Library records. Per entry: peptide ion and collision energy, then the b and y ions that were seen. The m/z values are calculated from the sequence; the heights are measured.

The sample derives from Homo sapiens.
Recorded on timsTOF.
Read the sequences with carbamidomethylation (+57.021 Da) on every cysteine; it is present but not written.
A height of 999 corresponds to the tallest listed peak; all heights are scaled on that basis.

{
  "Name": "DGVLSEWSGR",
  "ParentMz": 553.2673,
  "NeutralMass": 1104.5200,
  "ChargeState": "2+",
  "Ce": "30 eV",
  "productMz": [272.124, 319.172, 385.208, 472.240, 505.252, 634.294, 721.326, 834.410],
  "ab": [289, 186, 75, 150, 151, 225, 999, 596],
  "label": ["b3", "y3", "b4", "b5", "y4", "y5", "y6", "y7"]
}

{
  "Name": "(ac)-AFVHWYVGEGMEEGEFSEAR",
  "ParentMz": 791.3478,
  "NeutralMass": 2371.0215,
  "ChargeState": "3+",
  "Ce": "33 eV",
  "productMz": [246.156, 305.153, 360.192, 375.199, 462.231, 462.707, 473.235, 497.251, 527.228, 566.267, 592.748, 594.777, 609.299, 621.259, 683.330, 714.291, 724.819, 738.342, 763.825, 789.340, 795.363, 817.851, 845.357, 846.393, 882.372, 924.406, 945.462, 955.906, 1002.483, 1053.448, 1056.460, 1131.526, 1184.489, 1188.547, 1241.510, 1319.588, 1448.630],
  "ab": [370, 418, 341, 151, 475, 370, 202, 327, 327, 285, 179, 125, 410, 364, 199, 282, 196, 100, 165, 361, 999, 219, 293, 108, 302, 333, 230, 228, 174, 165, 105, 159, 134, 154, 185, 319, 279],
  "label": ["y2", "y5++", "b3", "y3", "y4", "y8++", "b7++", "b4", "y9++", "b9++", "y10++", "b10++", "y5", "y11++", "b5", "y13++", "b12++", "y6", "y14++", "b13++", "y7", "b14++", "y15++", "b6", "b15++", "y8", "b7", "b16++", "b8", "y9", "y18++", "b9", "y10", "b10", "y11", "b11", "b12"]
}

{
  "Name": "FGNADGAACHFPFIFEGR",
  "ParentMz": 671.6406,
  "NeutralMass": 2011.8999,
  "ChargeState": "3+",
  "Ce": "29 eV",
  "productMz": [311.171, 433.232, 505.204, 508.251, 633.263, 655.311, 690.830, 754.859, 812.372, 847.891, 865.457, 904.912, 933.423, 1012.525],
  "ab": [721, 579, 542, 882, 370, 999, 518, 684, 604, 863, 419, 308, 376, 487],
  "label": ["y5++", "y7++", "b5", "y4", "b7", "y10++", "y11++", "y13++", "y14++", "y15++", "y7", "y16++", "y17++", "y8"]
}

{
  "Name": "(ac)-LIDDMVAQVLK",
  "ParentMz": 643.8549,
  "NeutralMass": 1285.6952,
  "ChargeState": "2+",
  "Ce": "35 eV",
  "productMz": [260.197, 269.186, 359.265, 384.213, 487.324, 499.240, 558.361, 630.280, 657.429, 729.349, 788.470, 800.386, 903.497, 1018.524, 1131.608],
  "ab": [184, 431, 290, 258, 180, 999, 367, 169, 201, 600, 304, 162, 576, 148, 406],
  "label": ["y2", "b2", "y3", "b3", "y4", "b4", "y5", "b5", "y6", "b6", "y7", "b7", "y8", "y9", "y10"]
}

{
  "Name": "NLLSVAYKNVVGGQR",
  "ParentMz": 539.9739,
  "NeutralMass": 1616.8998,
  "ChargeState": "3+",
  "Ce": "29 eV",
  "productMz": [303.178, 341.218, 429.251, 546.301, 595.836, 615.357, 639.352, 695.894, 857.495, 1020.559, 1091.596],
  "ab": [241, 170, 635, 558, 999, 353, 405, 417, 317, 247, 200],
  "label": ["y2", "b3", "y8++", "y10++", "y11++", "y6", "y12++", "y13++", "y8", "y9", "y10"]
}

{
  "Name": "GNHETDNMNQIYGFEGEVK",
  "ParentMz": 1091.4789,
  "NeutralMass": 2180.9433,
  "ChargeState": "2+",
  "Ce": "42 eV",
  "productMz": [539.221, 561.288, 654.248, 765.378, 928.441, 1041.525, 1254.517],
  "ab": [960, 454, 947, 999, 869, 636, 649],
  "label": ["b5", "y5", "b6", "y7", "y8", "y9", "b11"]
}

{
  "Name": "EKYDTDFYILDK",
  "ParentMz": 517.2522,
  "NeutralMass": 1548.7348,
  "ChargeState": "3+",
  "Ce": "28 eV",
  "productMz": [262.140, 375.224, 399.723, 421.208, 488.308, 637.283, 651.371, 752.310, 798.440, 899.378, 913.467, 1014.514, 1062.442],
  "ab": [376, 272, 999, 487, 746, 350, 357, 214, 389, 201, 363, 292, 668],
  "label": ["y2", "y3", "y6++", "b3", "y4", "b5", "y5", "b6", "y6", "b7", "y7", "y8", "b8"]
}

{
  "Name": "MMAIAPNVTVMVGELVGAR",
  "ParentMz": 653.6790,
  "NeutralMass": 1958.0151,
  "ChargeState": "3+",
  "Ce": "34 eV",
  "productMz": [263.088, 303.178, 334.125, 400.735, 402.246, 447.209, 515.330, 518.247, 566.313, 615.299, 644.373, 701.394, 721.395, 729.342, 756.914, 800.462, 813.456, 828.411, 929.458, 931.503, 1028.527, 1030.571, 1131.619, 1159.567, 1230.688, 1258.636, 1344.730],
  "ab": [500, 801, 197, 831, 349, 453, 819, 366, 639, 500, 221, 999, 534, 279, 476, 418, 168, 993, 412, 470, 267, 470, 168, 360, 244, 256, 401],
  "label": ["b2", "y3", "b3", "y8++", "y4", "b4", "y5", "b5", "y11++", "b6", "y6", "y7", "y14++", "b7", "y15++", "y8", "y16++", "b8", "b9", "y9", "b10", "y10", "y11", "b11", "y12", "b12", "y13"]
}